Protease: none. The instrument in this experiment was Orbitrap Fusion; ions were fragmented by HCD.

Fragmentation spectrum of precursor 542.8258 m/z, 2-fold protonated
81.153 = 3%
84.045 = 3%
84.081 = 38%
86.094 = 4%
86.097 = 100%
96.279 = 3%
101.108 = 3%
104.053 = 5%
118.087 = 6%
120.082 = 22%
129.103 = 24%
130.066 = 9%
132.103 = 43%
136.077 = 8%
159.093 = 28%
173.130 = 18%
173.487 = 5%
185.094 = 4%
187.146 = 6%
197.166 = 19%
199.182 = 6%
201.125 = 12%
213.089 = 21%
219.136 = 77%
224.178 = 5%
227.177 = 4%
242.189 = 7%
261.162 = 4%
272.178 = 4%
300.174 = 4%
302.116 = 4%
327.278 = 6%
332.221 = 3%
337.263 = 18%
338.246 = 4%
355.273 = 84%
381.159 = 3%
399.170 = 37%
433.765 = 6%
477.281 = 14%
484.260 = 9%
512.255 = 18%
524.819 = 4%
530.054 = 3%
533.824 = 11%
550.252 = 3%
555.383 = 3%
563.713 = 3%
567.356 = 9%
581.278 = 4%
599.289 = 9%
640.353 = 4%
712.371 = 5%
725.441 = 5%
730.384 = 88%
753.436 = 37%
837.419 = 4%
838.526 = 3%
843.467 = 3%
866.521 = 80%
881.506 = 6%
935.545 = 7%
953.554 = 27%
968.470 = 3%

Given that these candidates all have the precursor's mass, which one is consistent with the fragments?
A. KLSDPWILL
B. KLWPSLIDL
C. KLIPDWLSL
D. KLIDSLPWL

Result: C, KLIPDWLSL. Count of matched b and y ions: 5 for A, 7 for B, 13 for C and 7 for D.

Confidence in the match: very strong
Ion assignments: 84.081 imm. K-17, 86.097 imm. L/I, 101.108 a1, 132.103 y1, 159.093 imm. W, 185.094 internal PD-28, 199.182 internal LI-28, 201.125 y2-18, 213.089 internal PD, 219.136 y2, 224.178 b2-18, 227.177 internal LI, 242.189 b2, 272.178 internal WL-28, 300.174 internal WL, 302.116 internal DW, 327.278 a3, 332.221 y3, 337.263 b3-18, 338.246 b3-17, 355.273 b3, 399.170 internal PDW, 433.765 b7^2, 477.281 b8^2, 512.255 internal IPDW, 533.824 parent-18^2, 567.356 b5, 599.289 internal PDWLS, 712.371 y6-18, 725.441 a6, 730.384 y6, 753.436 b6, 838.526 a7, 843.467 y7, 866.521 b7, 935.545 b8-18, 953.554 b8